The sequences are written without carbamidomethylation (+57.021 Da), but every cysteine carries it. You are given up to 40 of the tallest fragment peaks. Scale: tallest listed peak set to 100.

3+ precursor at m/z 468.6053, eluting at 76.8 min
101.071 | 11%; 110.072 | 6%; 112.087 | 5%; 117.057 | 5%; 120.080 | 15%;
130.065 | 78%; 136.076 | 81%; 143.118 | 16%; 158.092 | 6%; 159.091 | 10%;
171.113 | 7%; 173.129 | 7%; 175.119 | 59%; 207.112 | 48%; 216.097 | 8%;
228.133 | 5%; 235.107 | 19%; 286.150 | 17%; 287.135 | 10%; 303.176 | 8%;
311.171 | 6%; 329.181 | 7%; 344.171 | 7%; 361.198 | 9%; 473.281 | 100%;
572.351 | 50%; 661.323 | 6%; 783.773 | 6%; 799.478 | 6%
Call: AYLSGLNIVGLQR (secure, 99%)
Calculated mass: 1402.7932 Da | Error: +0.6 ppm | Share of listed intensity explained: 71%
Peak annotations: y1 = 175.119, y2 = 303.176, y4 = 473.281, y5 = 572.351, y7 = 799.478, b2 = 235.107, y1-NH3 = 158.092, y2-NH3 = 286.150, a2 = 207.112, internal GL-CO = 143.118, internal GL = 171.113, internal LN = 228.133, imm(Q) = 101.071, imm(R-NH3) = 112.087, imm(Y) = 136.076

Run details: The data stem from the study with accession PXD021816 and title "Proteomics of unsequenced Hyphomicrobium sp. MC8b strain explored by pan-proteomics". Sampled organism(s): Hyphomicrobium sp. MC8b. The protease here was trypsin. What were the spectra measured on? Q Exactive HF.